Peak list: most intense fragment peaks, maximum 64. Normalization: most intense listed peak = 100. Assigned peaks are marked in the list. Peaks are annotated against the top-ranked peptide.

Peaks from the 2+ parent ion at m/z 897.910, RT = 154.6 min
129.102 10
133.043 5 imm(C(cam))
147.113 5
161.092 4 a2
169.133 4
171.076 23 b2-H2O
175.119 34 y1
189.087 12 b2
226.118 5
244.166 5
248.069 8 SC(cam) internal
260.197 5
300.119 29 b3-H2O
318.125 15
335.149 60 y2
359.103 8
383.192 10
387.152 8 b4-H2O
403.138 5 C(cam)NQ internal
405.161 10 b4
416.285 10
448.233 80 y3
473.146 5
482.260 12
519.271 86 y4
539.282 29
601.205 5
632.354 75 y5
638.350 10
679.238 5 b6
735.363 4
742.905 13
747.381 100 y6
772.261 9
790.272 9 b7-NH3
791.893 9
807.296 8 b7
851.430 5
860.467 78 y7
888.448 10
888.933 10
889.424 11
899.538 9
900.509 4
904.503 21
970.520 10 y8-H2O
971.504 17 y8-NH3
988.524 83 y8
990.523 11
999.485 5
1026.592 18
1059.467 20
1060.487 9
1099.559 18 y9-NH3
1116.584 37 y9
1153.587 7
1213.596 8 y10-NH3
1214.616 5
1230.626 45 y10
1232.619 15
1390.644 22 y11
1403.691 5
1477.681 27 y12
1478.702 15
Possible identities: {"STESC(cam)NQQLDLALC(cam)R": 0.99}
Elemental formula: C70H119N23O28S2; Explained intensity: 72%; Bond coverage: 13 of 14; Source protein: Lamina-associated polypeptide 2, isoform alpha (TMPO, P42166); Precursor neutral mass: 1793.805 Da

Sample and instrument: The sample derives from Homo sapiens. Conditions of this sample: material: peripheral blood mononuclear cell nuclear extract; treatment: none (nuclear proteome); extract: nuclear extract, FASP digest; method: label-free, SAX fractionation; fraction: SAX pH 11. Method used for fragmentation: HCD.